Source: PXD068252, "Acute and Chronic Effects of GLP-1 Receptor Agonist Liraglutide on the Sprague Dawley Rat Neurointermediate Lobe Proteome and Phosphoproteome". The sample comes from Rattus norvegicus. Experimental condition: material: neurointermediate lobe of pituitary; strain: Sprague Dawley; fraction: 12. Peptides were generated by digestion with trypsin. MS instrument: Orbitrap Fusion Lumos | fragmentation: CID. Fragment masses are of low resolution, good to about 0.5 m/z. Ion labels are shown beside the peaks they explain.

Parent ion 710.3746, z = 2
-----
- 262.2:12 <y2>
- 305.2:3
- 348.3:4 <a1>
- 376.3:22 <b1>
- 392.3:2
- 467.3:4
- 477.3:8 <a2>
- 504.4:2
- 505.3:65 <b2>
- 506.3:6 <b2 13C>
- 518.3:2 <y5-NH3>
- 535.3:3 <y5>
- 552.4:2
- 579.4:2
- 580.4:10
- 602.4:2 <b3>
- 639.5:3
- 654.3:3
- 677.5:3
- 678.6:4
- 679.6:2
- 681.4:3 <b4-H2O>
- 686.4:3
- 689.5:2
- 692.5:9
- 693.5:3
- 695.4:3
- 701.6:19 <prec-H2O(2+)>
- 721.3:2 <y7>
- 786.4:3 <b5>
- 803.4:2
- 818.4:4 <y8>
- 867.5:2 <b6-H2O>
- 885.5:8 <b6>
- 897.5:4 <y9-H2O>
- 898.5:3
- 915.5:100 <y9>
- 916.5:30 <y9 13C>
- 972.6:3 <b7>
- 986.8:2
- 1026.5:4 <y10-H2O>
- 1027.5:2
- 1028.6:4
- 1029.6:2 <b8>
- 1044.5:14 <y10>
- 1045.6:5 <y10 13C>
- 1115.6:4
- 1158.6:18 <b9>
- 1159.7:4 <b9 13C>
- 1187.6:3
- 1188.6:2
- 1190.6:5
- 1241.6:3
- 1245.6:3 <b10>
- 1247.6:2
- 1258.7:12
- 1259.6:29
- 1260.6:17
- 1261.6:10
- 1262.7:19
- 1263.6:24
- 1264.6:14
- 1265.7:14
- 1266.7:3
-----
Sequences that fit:
1. [TMTpro]-AEPPSVSGESR - secure
PTMs: a TMTpro tag on the N-terminus
Elemental formula: C53[13C]7H99N15[15N]2O22
From protein: Paternally-expressed gene 3 protein (Peg3, A0A8I5Y6D0)
Protein's organism: Rattus norvegicus
Measured neutral mass: 1418.735 Da
Order taken from the database: none